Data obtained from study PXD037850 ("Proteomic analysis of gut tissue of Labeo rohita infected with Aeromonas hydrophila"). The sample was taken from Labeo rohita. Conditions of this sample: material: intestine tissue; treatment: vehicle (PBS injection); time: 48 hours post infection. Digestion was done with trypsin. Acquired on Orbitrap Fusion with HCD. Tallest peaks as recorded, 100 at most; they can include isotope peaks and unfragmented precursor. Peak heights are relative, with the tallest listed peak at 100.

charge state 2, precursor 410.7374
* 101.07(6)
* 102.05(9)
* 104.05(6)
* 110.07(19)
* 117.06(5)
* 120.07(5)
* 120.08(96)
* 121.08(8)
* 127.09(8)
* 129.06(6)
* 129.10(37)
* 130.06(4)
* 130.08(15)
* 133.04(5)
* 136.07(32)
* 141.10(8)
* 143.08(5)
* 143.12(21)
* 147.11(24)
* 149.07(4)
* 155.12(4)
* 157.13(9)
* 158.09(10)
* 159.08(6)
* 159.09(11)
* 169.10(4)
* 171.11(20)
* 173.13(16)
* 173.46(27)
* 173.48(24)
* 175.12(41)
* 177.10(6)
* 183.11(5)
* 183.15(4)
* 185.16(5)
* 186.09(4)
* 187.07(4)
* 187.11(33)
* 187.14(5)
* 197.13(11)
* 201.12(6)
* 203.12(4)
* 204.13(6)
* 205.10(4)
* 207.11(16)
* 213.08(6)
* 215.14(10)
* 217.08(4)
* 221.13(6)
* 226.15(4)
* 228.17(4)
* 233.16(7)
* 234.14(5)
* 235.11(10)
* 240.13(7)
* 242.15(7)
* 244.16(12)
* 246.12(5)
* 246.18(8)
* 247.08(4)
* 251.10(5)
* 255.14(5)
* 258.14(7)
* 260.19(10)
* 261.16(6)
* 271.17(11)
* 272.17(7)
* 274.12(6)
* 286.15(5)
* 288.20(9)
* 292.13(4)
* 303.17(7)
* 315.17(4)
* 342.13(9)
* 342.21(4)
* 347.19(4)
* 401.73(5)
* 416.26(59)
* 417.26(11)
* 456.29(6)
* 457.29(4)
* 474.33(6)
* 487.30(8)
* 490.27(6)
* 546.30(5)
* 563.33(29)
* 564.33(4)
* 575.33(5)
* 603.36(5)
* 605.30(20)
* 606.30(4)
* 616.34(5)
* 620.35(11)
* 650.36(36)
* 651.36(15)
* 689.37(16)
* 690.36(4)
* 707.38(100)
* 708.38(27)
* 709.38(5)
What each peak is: 101.07 int GA-CO, 120.08 F immonium, 121.08 F immonium 13C, 129.06 int GA, 143.12 a2, 158.09 y1-NH3, 171.11 b2, 175.12 y1, 177.10 int FG-CO, 205.10 int FG, 207.11 int SF-CO, 235.11 int SF, 240.13 b3-H2O, 242.15 int GAI, 258.14 b3, 271.17 y2-NH3, 274.12 int GSF-H2O, 288.20 y2, 292.13 int GSF, 416.26 y4, 417.26 y4 13C, 546.30 y5-NH3, 563.33 y5, 564.33 y5 13C, 650.36 y6, 651.36 y6 13C, 689.37 y7-H2O, 707.38 y7, 708.38 y7 13C, 709.38 y7 13C2
Best candidate: LGSFGAIR [0.99]
Modified residues: none; Chemical formula: C37H61N11O10; Error: -0.0 ppm; Share of listed intensity explained: 50%; Residues the ladder does not order: G5-A6